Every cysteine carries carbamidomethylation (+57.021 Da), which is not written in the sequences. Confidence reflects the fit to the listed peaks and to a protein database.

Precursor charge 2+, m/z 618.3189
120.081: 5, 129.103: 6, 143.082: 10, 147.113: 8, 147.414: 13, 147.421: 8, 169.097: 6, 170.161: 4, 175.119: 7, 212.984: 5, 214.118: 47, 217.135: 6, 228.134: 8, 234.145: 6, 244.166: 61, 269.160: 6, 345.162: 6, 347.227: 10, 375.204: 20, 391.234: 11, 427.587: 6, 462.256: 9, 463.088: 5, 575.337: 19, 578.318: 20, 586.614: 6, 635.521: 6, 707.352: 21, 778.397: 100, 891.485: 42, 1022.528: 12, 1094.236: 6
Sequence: AAAMLAESTGSVK (confidence 0.99)
Chemical formula: C51H90N14O19S
Calculated monoisotopic mass: 1234.6227 Da
Precursor error: +0.4 ppm
Intensity explained: 54%
Bonds covered: 7 of 12
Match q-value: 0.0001
Species: Trichoplusia ni
Order not shown by the fragments: S8-V12
Peak labels: 147.113 -> y1, 578.318 -> y6, 707.352 -> y7, 778.397 -> y8, 891.485 -> y9, 1022.528 -> y10, 143.082 -> b2, 214.118 -> b3, 345.162 -> b4, 129.103 -> y1-H2O

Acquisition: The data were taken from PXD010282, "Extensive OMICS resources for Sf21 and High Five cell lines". Species in the dataset: Spodoptera frugiperda and Trichoplusia ni. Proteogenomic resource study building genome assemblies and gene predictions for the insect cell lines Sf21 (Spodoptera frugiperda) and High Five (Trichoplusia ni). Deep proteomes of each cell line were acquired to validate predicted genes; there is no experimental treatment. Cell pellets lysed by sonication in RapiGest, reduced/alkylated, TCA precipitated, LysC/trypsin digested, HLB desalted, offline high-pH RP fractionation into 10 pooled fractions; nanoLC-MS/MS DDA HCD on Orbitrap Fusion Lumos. Conditions of this sample: strain: High Five; material: cells; extract: tryptic peptides, high pH reversed-phase prefractionated; method: MaxQuant Andromeda peak list, HCD FTMS. The sample was digested using trypsin. Fragments with a clear isotope pattern were recalculated as singly charged ions.